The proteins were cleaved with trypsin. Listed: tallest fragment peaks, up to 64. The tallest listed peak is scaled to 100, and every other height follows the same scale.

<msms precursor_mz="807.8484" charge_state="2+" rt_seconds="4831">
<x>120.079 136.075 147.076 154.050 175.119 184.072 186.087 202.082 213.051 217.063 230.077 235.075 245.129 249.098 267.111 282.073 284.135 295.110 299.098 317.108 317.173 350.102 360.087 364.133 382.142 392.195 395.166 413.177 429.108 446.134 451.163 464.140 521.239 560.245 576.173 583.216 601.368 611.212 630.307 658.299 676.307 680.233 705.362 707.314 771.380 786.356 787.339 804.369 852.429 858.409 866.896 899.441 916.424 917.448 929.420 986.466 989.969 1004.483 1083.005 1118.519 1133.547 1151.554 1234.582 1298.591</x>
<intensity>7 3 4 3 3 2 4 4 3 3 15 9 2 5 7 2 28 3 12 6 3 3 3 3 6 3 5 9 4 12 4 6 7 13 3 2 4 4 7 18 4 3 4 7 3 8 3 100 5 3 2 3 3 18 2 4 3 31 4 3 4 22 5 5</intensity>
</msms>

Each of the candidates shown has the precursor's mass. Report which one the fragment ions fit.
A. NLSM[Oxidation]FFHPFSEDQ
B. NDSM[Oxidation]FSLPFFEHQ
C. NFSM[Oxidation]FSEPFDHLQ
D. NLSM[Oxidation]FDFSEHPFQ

Best fit: B
Matching b and y ions: 1 for A, 14 for B, 1 for C and 1 for D.

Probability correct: 0.99
Ions assigned: 120.08 is immonium F, 147.08 is y(1)+, 202.08 is a(2)+, 213.05 is b(2)-NH3+, 217.06 is int SM[Oxidation]-H2O, 230.08 is b(2)+, 235.08 is int SM[Oxidation], 245.13 is int PF, 267.11 is y(2)-NH3+, 284.14 is y(2)+, 295.11 is int M[Oxidation]F, 299.10 is b(3)-H2O+, 317.11 is b(3)+, 350.10 is int DSM[Oxidation], 364.13 is int SM[Oxidation]F-H2O, 382.14 is int SM[Oxidation]F, 392.20 is int PFF, 395.17 is y(3)-H2O+, 413.18 is y(3)+, 446.13 is b(4)-H2O+, 464.14 is b(4)+, 521.24 is int PFFE, 560.25 is y(4)+, 583.22 is a(5)+, 611.21 is b(5)+, 658.30 is int PFFEH, 680.23 is b(6)-H2O+, 707.31 is y(5)+, 786.36 is y(6)-H2O+, 787.34 is y(6)-NH3+, 804.37 is y(6)+, 899.44 is y(7)-H2O+, 917.45 is y(7)+, 986.47 is y(8)-H2O+, 1004.48 is y(8)+, 1133.55 is y(9)-H2O+, 1151.55 is y(9)+, 1234.58 is y(10)-CH4SO+, 1298.59 is y(10)+